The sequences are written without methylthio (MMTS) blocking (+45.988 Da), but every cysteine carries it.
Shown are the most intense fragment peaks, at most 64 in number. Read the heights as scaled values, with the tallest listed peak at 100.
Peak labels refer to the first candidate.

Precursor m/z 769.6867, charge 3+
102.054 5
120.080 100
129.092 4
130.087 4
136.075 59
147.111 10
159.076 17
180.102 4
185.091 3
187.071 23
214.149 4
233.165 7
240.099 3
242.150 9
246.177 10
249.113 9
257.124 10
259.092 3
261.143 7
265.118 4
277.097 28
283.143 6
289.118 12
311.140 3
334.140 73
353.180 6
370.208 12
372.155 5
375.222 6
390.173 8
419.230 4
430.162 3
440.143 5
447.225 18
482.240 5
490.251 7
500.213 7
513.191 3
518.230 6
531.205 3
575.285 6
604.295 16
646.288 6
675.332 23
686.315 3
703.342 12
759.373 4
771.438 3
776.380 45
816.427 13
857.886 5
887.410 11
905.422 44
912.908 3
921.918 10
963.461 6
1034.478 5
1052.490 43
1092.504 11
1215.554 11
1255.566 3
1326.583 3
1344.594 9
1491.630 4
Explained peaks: 102.05 (immonium E), 120.08 (immonium F), 130.09 (y1-NH3), 136.08 (immonium Y), 147.11 (y1), 159.08 (a2), 187.07 (b2), 242.15 (internal-IQ), 257.12 (internal-QQ), 283.14 (internal-YF-CO), 311.14 (internal-YF), 334.14 (b3), 370.21 (internal-IQQ), 375.22 (y3), 390.17 (internal-IM[+15.9949]E), 419.23 (a4), 447.23 (b4), 490.25 (y4), 518.23 (internal-QIM[+15.9949]E), 575.29 (b5), 604.30 (y5), 675.33 (y6), 686.32 (b6-NH3), 703.34 (b6), 776.38 (y7), 816.43 (b7), 857.89 (y14-H2O 2+), 887.41 (y8-H2O), 905.42 (y8), 921.92 (y15-H2O 2+), 963.46 (b8), 1034.48 (y9-H2O), 1052.49 (y9), 1092.50 (b9), 1215.55 (y10), 1255.57 (b10), 1326.58 (y11-H2O), 1344.59 (y11), 1491.63 (y12)
Potential peptides:
  DAFIQQIM[+15.9949]EYFETANDEVK 99%
Modified residues: oxidation on M8
Elemental formula: C102H151N23O36S
Theoretical neutral mass: 2306.0413 Da
Mass error: -1.3 ppm
Matched intensity: 82%
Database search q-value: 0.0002
Source protein: F-BAR domain-containing protein (HPBE_LOCUS9834, A0A3P7ZEG5)
Neutral mass: 2306.038 Da
Residues whose order the peaks leave open: D1-A2, E17-V18

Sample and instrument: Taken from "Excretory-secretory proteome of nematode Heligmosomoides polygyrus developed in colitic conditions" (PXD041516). The biological source of the sample is Heligmosomoides polygyrus bakeri. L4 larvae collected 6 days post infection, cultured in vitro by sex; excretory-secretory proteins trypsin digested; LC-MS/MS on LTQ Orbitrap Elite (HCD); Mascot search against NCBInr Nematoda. The sample: material: excretory-secretory products; time: L4 stage (6 days post infection). Cleavage enzyme: trypsin. The mass spectrometer was LTQ Orbitrap Elite.